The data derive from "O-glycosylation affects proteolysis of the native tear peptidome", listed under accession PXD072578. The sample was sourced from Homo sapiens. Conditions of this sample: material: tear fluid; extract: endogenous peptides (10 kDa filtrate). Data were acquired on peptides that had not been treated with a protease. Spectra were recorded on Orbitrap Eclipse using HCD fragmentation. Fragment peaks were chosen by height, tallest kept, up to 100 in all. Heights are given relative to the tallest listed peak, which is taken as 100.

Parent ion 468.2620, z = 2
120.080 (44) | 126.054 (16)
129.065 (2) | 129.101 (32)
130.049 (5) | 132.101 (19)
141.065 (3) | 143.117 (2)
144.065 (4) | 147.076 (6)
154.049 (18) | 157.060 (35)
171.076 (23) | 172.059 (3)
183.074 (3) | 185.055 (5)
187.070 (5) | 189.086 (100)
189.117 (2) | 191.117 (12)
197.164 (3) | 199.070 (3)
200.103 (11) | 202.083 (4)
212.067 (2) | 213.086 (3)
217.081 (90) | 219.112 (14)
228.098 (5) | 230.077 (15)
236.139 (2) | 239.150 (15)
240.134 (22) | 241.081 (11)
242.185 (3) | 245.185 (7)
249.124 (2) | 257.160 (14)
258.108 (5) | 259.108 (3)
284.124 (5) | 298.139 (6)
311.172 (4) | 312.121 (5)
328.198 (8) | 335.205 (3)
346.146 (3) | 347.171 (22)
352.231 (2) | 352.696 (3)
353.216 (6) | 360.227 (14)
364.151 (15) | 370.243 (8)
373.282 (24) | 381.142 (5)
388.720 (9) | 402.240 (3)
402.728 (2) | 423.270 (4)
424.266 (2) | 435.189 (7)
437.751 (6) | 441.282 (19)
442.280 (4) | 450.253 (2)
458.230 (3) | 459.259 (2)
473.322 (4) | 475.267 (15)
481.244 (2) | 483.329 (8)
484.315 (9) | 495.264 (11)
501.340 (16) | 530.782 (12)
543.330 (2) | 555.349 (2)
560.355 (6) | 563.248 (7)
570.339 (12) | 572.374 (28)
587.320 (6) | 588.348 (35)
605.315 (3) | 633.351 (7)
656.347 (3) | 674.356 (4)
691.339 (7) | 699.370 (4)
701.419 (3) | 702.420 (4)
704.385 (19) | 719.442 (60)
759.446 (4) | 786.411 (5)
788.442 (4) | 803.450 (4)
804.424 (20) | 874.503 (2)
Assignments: 132.101 y1 +L | 245.185 y2 +L | 373.282 y3 +K | 501.340 y4 +Q | 572.374 y5 +A | 719.442 y6 +F | 360.227 y6++ | 217.081 b2 +SE | 364.151 b3 +F | 435.189 b4 +A | 563.248 b5 +Q | 691.339 b6 +K | 804.424 b7 +L | 483.329 y4-H2O | 484.315 y4-NH3 | 555.349 y5-NH3 | 702.420 y6-NH3 | 199.070 b2-H2O | 786.411 b7-H2O | 189.086 a2 | 459.259 parent-H2O++ | 191.117 internal-FA-CO | 200.103 internal-AQ | 219.112 internal-FA | 242.185 internal-KL | 257.160 internal-QK | 328.198 internal-AQK | 347.171 internal-FAQ | 370.243 internal-QKL | 441.282 internal-AQKL | 475.267 internal-FAQK | 120.080 immonium F
Ranking: {"SEFAQKLL": 0.99}
Molecular formula: C43H70N10O13
Calculated monoisotopic mass: 934.5124 Da
Error: -3.1 ppm
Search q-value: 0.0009
Source protein: Extracellular glycoprotein lacritin (LACRT, Q9GZZ8)
Protein's organism: Homo sapiens
Stretches of unproven order: S1-E2